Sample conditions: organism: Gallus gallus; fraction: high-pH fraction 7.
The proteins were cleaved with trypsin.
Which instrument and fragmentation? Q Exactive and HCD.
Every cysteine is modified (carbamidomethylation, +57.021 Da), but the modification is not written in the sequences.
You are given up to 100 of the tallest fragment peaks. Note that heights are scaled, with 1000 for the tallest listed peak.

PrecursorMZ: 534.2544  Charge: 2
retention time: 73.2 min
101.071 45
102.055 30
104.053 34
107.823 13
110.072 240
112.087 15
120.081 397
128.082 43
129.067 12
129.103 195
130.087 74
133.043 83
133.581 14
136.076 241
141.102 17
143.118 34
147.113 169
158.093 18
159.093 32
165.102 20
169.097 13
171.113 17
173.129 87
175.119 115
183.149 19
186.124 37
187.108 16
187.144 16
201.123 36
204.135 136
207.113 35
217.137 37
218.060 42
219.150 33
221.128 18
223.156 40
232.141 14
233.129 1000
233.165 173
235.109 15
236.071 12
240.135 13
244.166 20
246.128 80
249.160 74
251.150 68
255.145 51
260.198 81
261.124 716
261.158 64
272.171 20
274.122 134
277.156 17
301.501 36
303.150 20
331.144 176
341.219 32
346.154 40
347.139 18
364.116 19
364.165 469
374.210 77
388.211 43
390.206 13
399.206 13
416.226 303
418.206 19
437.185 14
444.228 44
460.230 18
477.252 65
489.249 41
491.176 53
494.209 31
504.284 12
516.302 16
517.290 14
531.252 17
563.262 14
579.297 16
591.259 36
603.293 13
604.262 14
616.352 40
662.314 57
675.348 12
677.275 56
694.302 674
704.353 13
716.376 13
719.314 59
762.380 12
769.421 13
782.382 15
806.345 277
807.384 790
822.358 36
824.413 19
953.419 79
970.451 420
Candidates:
1. PYICGICGK: high
Chemical formula: C46H74N12O13S2 | Matched intensity: 66% | Bond coverage: 7 of 8 | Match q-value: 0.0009 | Order not shown by the fragments: C4-G5
Annotated peaks:
mz,ion
233.129,a2
807.384,y7
261.124,b2
694.302,y6
364.165,y3
970.451,y8
136.076,imm Y
129.103,y1-H2O
331.144,internal ICG
147.113,y1
204.135,y2
274.122,internal IC
133.043,imm C(cam)
246.128,internal IC-CO
953.419,y8-NH3
374.210,b3
249.160,internal YI-CO
130.087,y1-NH3
477.252,y4
677.275,y6-NH3
491.176,internal CGIC
444.228,internal ICGI
218.060,internal CG
346.154,y3-H2O
186.124,y2-H2O
591.259,b5
143.118,internal GI-CO
494.209,internal YICG
347.139,y3-NH3
460.230,y4-NH3
277.156,internal YI
171.113,internal GI
187.108,y2-NH3
437.185,internal YIC
704.353,b6